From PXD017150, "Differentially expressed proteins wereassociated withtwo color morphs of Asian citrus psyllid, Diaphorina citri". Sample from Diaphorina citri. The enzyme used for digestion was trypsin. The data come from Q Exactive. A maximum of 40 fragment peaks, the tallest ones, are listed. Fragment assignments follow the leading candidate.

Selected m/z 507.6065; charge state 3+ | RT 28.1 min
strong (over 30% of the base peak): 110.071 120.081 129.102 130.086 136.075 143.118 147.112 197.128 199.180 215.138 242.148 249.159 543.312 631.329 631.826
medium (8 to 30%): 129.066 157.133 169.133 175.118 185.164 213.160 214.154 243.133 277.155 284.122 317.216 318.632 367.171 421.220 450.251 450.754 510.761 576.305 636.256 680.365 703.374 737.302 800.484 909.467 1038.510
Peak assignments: 129.102 y1-18, 543.312 y5, 110.071 Imm-H, 147.112 y1, 631.826 y11-17^2+, 130.086 y1-17, 242.148 b3, 631.329 y11-18^2+, 215.138 int. LE-28, 680.365 y6, 129.066 b2, 214.154 a3, 317.216 y3, 510.761 y9-18^2+, 576.305 y10^2+, 243.133 int. LE, 284.122 int. PEG, 1038.510 y9, 909.467 y8, 367.171 int. TQH
Rank 1: AGLQLETQHPEGLK [confident]
Modifications: none; Formula: C66H109N19O22; Theoretical neutral mass: 1519.7995 Da; Precursor error: -1.2 ppm; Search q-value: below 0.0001; Protein: LOW QUALITY PROTEIN: titin (LOC103524768, A0A3Q0IN52); Residues: 2470-2483; Protein's organism: Diaphorina citri; Neutral mass: 1519.798 Da